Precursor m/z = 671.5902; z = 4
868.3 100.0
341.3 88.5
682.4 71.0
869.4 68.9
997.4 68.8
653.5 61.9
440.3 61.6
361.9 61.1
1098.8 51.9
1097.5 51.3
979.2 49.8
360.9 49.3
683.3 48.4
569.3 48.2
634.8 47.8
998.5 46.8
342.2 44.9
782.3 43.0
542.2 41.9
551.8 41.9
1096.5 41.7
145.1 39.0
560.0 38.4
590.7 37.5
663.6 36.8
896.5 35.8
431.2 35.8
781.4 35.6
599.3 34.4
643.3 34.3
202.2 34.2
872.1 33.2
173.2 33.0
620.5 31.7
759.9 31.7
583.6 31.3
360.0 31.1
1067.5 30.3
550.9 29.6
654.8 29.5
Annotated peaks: nothing assigned
Sequences that fit: no reliable match
Precursor neutral mass: 2682.332 Da

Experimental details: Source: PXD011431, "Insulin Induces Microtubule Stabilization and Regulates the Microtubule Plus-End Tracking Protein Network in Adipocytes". Organisms in this study: Rattus norvegicus and Mus musculus. Low-resolution MS/MS; allow 0.5 m/z on fragment masses.